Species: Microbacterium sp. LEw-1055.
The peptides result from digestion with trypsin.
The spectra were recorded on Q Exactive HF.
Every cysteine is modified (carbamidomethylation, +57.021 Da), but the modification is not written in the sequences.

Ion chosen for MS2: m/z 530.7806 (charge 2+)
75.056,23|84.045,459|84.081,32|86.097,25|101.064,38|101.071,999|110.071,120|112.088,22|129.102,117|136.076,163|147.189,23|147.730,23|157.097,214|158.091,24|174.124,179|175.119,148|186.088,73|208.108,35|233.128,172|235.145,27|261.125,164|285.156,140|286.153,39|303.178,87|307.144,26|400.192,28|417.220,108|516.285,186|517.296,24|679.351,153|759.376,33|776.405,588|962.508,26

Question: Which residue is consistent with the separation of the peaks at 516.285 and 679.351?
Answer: The residue matching the gap of 163.066 is tyrosine (Y), residue mass 163.063.

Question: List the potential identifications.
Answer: VGQPYVNQR (99%)

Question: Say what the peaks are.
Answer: 101.071 (immonium Q) | 776.405 (y6) | 84.045 (immonium Q-NH3) | 157.097 (b2) | 516.285 (y4) | 233.128 (int. PY-CO) | 261.125 (int. PY) | 136.076 (immonium Y) | 679.351 (y5) | 175.119 (y1) | 285.156 (b3) | 129.102 (a2) | 417.220 (y3) | 303.178 (y2) | 186.088 (int. GQ) | 286.153 (y2-NH3) | 759.376 (y6-NH3) | 400.192 (y3-NH3) | 158.091 (y1-NH3) | 112.088 (immonium R-NH3)

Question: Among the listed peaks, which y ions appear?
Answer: y1, y2, y3, y4, y5 and y6.

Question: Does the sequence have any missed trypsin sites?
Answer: None present.